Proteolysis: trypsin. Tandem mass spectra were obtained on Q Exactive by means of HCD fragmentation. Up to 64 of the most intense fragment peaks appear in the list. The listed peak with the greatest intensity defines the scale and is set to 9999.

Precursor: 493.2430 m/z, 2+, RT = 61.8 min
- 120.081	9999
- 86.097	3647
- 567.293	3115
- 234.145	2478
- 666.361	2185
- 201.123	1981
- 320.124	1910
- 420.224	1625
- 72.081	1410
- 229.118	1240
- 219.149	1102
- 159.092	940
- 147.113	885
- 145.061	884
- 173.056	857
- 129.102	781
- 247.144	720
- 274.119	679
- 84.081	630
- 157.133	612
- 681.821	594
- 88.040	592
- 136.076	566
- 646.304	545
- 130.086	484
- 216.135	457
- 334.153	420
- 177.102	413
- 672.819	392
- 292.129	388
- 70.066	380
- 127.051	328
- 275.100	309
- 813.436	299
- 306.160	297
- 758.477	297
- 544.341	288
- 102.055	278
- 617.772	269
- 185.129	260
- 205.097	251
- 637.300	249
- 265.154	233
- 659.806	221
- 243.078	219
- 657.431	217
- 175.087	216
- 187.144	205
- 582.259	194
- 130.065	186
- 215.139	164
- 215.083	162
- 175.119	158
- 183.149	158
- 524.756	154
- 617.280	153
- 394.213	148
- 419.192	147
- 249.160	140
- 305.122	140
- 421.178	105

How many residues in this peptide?
Its length is 8 residues.

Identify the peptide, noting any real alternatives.
DGFVFWSK, probability 99%

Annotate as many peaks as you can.
imm. F (120.081) | y4 (567.293) | y2 (234.145) | y5 (666.361) | b3 (320.124) | y3 (420.224) | imm. V (72.081) | FV-CO internal (219.149) | imm. W (159.092) | y1 (147.113) | a2 (145.061) | b2 (173.056) | y1-H2O (129.102) | FV internal (247.144) | WS internal (274.119) | imm. K-NH3 (84.081) | a1 (88.040) | y1-NH3 (130.086) | y2-H2O (216.135) | FW internal (334.153) | GF-CO internal (177.102) | a3 (292.129) | y6 (813.436) | FW-CO internal (306.160) | GF internal (205.097) | FVF internal (394.213) | b4 (419.192)

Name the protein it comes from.
Reelin domain-containing protein (PSYICH_LOCUS9576, A0A9P0CTB3), residues 145 to 152.

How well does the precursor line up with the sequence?
m/z calculated: 493.2425. Resulting error: +0.9 ppm.

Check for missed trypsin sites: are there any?
Zero missed sites.